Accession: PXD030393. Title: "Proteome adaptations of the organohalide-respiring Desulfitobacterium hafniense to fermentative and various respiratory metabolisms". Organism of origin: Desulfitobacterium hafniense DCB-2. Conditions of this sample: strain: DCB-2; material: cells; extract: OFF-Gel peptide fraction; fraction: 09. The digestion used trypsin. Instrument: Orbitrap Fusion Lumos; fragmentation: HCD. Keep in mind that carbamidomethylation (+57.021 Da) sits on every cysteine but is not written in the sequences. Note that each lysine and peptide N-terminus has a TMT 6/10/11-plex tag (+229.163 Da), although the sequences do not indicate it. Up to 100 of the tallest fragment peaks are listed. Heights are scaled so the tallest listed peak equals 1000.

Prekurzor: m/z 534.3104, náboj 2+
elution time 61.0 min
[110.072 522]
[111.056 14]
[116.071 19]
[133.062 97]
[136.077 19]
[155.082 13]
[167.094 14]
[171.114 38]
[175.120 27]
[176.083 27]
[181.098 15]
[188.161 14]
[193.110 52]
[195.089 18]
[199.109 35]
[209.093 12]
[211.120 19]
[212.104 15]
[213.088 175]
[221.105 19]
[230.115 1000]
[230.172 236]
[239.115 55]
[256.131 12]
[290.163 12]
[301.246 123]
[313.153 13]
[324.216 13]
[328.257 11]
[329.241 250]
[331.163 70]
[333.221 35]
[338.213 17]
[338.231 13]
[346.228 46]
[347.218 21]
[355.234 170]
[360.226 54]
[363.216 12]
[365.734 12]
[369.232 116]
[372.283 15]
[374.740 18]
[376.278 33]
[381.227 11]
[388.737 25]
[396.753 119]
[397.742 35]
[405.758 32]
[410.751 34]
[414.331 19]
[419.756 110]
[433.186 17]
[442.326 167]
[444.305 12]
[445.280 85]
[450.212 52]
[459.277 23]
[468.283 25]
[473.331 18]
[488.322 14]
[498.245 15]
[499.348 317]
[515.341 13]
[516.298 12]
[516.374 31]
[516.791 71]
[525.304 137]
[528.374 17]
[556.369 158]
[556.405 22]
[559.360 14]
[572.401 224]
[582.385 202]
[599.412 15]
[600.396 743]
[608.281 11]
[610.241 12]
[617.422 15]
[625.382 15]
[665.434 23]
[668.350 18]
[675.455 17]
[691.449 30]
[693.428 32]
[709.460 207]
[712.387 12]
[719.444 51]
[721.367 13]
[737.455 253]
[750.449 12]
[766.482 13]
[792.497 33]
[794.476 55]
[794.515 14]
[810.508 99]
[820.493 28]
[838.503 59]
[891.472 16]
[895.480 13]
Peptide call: VLGTHTPN - near certain
Matched intensity: 76%
Backbone bonds with an ion: 7 of 7
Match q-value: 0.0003
Order taken from the database: none
Interpreted peaks: {"110.072": "imm H", "133.062": "y1", "171.114": "int. LG", "181.098": "int. TP-H2O", "199.109": "int. TP", "211.120": "int. TH-CO", "212.104": "y2-H2O", "213.088": "y2-NH3", "221.105": "int. TH-H2O", "230.115": "y2", "230.172": "intact tag", "239.115": "int. TH", "301.246": "a1", "313.153": "y3-H2O", "329.241": "b1", "331.163": "y3", "360.226": "b5-H2O++", "369.232": "b5++", "410.751": "b6-H2O++", "414.331": "a2", "419.756": "b6++", "442.326": "b2", "450.212": "y4-H2O", "459.277": "b7-H2O++", "468.283": "b7++", "499.348": "b3", "525.304": "parent-H2O++", "572.401": "a4", "582.385": "b4-H2O", "600.396": "b4", "608.281": "y6-H2O", "709.460": "a5", "719.444": "b5-H2O", "721.367": "y7-H2O", "737.455": "b5", "810.508": "a6", "820.493": "b6-H2O", "838.503": "b6"}